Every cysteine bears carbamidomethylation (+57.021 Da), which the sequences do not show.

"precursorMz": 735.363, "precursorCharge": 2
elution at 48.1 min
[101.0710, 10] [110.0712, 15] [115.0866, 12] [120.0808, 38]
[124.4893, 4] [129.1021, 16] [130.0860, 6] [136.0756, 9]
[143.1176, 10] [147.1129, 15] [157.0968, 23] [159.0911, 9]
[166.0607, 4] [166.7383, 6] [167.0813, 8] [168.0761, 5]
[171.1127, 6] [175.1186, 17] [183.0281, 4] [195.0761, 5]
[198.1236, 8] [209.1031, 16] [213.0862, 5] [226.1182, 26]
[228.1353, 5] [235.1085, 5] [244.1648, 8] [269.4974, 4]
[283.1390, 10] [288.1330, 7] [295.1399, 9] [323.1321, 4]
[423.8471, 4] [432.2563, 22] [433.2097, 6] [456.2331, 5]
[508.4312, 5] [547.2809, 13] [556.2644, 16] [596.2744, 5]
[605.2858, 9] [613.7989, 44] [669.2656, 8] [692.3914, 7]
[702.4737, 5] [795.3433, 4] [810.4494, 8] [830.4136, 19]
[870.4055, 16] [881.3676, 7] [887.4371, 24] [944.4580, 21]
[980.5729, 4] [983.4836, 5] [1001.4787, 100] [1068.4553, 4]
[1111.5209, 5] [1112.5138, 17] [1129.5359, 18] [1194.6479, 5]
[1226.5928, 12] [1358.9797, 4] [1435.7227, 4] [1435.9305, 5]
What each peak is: 175.12 y(1), 432.26 y(4), 547.28 y(5), 830.41 y(7), 887.44 y(8), 944.46 y(9), 1001.48 y(10), 1129.54 y(11), 1226.59 y(12), 613.80 y(12)^2+, 157.10 b(1), 870.41 y(8)-NH3, 1111.52 y(11)-H2O, 1112.51 y(11)-NH3, 556.26 y(11)-H2O^2+, 605.29 y(12)-NH3^2+, 226.12 b(2)-H2O, 129.10 a(1), 143.12 internal VA-CO, 171.11 internal VA, 283.14 internal PQG, 101.07 imm. Q, 159.09 imm. W
Top hit: [+43.0058]-LSPQGGGPWDSVAR (prob. 99%)
Elemental formula: C63H96N20O21 | Monoisotopic mass: 1468.7059 Da | Explained intensity: 61% | Bond coverage: 10 of 13 | Protein's organism: Homo sapiens

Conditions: The sample material stems from Homo sapiens. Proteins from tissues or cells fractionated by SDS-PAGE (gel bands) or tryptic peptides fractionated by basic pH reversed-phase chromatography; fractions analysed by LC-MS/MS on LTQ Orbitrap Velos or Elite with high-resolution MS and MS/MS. Fragmentation | HCD.